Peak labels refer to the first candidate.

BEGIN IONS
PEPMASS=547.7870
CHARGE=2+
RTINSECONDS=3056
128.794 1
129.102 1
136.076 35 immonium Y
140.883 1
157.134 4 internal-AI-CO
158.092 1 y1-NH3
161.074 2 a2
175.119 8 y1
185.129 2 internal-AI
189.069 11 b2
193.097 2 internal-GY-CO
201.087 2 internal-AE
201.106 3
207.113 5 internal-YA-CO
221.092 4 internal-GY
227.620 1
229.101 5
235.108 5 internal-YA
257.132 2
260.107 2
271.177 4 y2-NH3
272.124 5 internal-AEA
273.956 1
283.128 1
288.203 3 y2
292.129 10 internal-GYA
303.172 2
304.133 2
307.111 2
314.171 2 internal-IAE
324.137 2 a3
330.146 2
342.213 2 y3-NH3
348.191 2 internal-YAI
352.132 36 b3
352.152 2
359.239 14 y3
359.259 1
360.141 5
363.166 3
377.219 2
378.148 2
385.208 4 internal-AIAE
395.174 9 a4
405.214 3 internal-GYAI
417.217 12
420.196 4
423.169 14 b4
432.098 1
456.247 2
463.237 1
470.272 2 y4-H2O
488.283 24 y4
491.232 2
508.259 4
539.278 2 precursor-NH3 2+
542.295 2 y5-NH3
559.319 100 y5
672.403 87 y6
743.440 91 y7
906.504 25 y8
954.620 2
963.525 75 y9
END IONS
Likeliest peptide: MGYAIAEALR, confident
PTMs: none; Molecular formula: C48H79N13O14S; Mass error: +0.4 ppm; Bond coverage: 9 of 9; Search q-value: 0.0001; Observed mass: 1093.559 Da

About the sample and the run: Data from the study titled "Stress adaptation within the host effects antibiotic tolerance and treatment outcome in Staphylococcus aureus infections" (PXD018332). Organism: Staphylococcus aureus. Experimental condition: extract: insoluble protein fraction, trypsin digest. Digestion protease: trypsin. The spectra were recorded on Q Exactive.